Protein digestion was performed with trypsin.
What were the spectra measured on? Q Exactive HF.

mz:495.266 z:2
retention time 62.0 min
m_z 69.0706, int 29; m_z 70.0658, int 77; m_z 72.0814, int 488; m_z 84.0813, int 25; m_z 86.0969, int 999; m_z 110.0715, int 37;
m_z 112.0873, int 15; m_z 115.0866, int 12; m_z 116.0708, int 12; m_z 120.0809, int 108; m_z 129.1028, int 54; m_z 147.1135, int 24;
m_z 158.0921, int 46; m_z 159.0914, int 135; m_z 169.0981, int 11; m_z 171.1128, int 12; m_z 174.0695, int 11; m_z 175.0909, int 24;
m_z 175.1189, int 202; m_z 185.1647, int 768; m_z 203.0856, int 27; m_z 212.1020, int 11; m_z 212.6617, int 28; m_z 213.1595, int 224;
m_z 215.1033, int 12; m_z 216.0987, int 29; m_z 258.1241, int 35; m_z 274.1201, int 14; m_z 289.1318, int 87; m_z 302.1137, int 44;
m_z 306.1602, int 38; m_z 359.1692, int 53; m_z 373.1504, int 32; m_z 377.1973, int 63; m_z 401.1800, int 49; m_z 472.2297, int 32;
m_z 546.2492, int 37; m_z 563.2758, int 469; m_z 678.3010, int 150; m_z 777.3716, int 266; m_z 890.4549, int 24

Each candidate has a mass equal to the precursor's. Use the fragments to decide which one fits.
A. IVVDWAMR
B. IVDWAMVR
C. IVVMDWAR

Candidate A.

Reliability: 99%
What each peak is: 175.1189 = y1, 306.1602 = y2, 377.1973 = y3, 563.2758 = y4, 678.3010 = y5, 777.3716 = y6, 213.1595 = b2, 158.0921 = y1-NH3, 289.1318 = y2-NH3, 546.2492 = y4-NH3, 185.1647 = a2, 175.0909 = AM-CO internal, 203.0856 = AM internal, 215.1033 = VD internal, 258.1241 = WA internal, 274.1201 = DW-CO internal, 302.1137 = DW internal, 373.1504 = DWA internal, 401.1800 = VDW internal, 72.0814 = immonium V, 86.0969 = immonium L/I, 112.0873 = immonium R-NH3, 159.0914 = immonium W